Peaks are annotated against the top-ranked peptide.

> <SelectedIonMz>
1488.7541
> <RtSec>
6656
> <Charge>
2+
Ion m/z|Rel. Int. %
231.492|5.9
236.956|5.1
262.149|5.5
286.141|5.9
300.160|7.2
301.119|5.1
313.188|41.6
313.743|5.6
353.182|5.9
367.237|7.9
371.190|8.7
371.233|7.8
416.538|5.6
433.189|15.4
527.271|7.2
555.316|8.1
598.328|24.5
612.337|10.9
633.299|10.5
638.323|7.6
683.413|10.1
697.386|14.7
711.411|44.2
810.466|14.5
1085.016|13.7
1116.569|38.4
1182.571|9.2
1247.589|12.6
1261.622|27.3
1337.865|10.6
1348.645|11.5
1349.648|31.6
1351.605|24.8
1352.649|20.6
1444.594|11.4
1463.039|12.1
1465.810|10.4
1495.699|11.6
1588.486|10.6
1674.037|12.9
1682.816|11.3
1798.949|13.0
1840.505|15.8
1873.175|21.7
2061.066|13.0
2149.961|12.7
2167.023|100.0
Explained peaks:
638.323  y(5)
1116.569  y(9)
1247.589  y(10)
1348.645  y(11)
1495.699  y(12)
2167.023  y(19)
313.188  b(3)
555.316  b(5)
612.337  b(6)
711.411  b(7)
810.466  b(8)
2149.961  y(19)-NH3
683.413  a(7)
286.141  internal-EGV
353.182  internal-QIE-H2O
371.190  internal-QIE
Best candidate: LAQIEGVVPFGANNAFTMPLHMTFWGK
Reliability: highly likely
Formula: C139H206N34O35S2
Intensity explained: 46%
Backbone bonds with an ion: 10 of 26
Source protein: Helicase-like transcription factor (HLTF, Q14527)
Protein positions: 127-153
Precursor neutral mass: 2975.494 Da

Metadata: Sample: Homo sapiens. Recorded for this sample: method: label-free. Protease for the digest: trypsin. Tandem mass spectra were obtained by HCD.